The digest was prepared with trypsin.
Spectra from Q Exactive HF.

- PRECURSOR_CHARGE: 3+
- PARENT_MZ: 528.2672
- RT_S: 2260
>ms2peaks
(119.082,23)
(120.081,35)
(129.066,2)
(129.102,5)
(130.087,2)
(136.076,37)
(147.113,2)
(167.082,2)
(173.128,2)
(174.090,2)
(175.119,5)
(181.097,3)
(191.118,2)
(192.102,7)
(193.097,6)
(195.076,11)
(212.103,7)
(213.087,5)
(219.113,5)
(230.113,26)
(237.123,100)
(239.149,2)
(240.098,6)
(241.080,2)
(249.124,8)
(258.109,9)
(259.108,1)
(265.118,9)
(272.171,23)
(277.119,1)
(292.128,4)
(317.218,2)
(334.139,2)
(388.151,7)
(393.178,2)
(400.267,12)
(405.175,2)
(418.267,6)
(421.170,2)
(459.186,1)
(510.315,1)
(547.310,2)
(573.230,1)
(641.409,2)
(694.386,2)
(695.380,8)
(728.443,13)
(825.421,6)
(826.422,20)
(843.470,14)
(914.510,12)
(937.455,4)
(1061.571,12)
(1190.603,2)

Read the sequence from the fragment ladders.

The 3+ precursor ion, m/z 528.2672, has neutral mass 1581.780 Da.

y series, C-terminal residue first, counted from water plus a proton (19.018):
y1 175.119: +156.101 = R
y2 272.171: +97.052 = P
y3 400.267: +128.096 = K
y5 641.409: +241.142 = perhaps L/I + Q (order unknown)
y6 728.443: +87.034 = S
y7 843.470: +115.027 = D
y8 914.510: +71.040 = A
y9 1061.571: +147.061 = F
y10 1190.603: +129.032 = E
Gap from the last y ion to MH+: 392.18 = a stretch that the mass alone does not identify

The b series goes from the N-terminus, and its starting value is a proton (1.007):
b2 265.118: +264.111 = perhaps T + Y (order unknown)
b3 393.178: +128.060 = Q

The steps fix [264.111 Da]QEFADS[241.142 Da]KPR, where a mass stands for residues that they leave open.

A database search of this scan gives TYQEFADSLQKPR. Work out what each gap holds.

264.111 = TY (calculated 264.111)
241.142 = LQ (calculated 241.143)
Total: 1581.779 Da calculated, 1581.780 Da from the precursor.

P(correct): 99%
Fragment matches:
* 120.081 = F immonium
* 136.076 = Y immonium
* 175.119 = y1
* 191.118 = int(FA-CO)
* 219.113 = int(FA)
* 237.123 = a2
* 240.098 = int(QE-H2O)
* 249.124 = int(EF-CO)
* 258.109 = int(QE)
* 259.108 = int(EF-H2O)
* 265.118 = b2
* 272.171 = y2
* 277.119 = int(EF)
* 292.128 = int(YQ)
* 334.139 = int(FAD)
* 393.178 = b3
* 400.267 = y3
* 405.175 = int(QEF)
* 421.170 = int(YQE)
* 510.315 = y4-H2O
* 641.409 = y5
* 728.443 = y6
* 843.470 = y7
* 914.510 = y8
* 1061.571 = y9
* 1190.603 = y10
Likely also present: TQMFETGIK, 2+, precursor 527.77. Ions: y1 147.113, b2 230.113, y3 317.218, y4 418.267, y5 547.310, y7 825.421